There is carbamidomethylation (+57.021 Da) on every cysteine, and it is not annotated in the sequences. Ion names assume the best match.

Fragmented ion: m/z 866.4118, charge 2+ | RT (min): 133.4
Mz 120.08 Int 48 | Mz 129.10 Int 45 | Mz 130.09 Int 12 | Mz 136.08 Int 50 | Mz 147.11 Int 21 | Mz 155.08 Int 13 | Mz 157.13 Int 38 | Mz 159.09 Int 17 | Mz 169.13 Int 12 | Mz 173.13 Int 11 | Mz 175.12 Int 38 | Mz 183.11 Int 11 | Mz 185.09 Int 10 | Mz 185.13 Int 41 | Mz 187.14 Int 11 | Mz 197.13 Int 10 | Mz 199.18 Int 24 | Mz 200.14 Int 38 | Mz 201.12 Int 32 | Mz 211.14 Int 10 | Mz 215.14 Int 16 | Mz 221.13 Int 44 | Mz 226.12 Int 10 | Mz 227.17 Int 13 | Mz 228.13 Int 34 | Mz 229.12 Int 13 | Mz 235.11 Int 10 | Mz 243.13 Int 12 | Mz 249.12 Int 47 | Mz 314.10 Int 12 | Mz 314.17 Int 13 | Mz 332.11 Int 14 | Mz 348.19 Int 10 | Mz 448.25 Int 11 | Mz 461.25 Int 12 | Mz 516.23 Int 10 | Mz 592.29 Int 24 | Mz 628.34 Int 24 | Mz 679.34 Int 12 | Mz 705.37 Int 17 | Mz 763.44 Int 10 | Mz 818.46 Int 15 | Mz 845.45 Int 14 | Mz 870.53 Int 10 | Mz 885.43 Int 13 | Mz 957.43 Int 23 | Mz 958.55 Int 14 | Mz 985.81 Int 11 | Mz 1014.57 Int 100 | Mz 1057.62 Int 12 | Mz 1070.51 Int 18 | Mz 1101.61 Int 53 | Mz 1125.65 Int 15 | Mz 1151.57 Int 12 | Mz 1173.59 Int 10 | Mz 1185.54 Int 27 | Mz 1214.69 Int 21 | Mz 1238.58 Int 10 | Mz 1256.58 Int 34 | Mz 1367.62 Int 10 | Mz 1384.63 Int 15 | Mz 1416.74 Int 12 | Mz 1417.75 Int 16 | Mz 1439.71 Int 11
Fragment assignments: 175.12 [y1] | 679.34 [y5] | 957.43 [y7] | 1070.51 [y8] | 1185.54 [y9] | 1256.58 [y10] | 1384.63 [y11] | 249.12 [b2] | 348.19 [b3] | 1367.62 [y11-NH3] | 221.13 [a2] | 120.08 [Imm-F] | 136.08 [Imm-Y]
Leading candidate: TFVQADIYDEFVER
ID confidence: confident, 99%
Mods: none
Elemental formula: C79H114N18O26
Monoisotopic mass: 1730.8152 Da
Mass error: -3.5 ppm
Cleavages seen: 8 of 13
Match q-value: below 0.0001
Measured neutral mass: 1730.809 Da
Another precursor seems to contribute: ALESDLSPVLIMATNR (2+, m/z 865.46): 185.13 [b2] | 314.17 [b3] | 461.25 [y4] | 516.23 [b5] | 592.29 [y5] | 705.37 [y6] | 818.46 [y7] | 1014.57 [y9] | 1101.61 [y10] | 1214.69 [y11] | 1416.74 [y13]

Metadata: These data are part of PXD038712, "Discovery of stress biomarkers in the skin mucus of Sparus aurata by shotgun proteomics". The sample was taken from Sparus aurata. Skin mucus diluted, solubilised with DTT/EDTA buffer, cleaned up with a 2D clean-up kit, SP3 preparation, trypsin/LysC digestion; nanoLC C18 (50 cm) on Q Exactive, positive DDA top-10 HCD. The protease here was trypsin. Spectrometer: Q Exactive.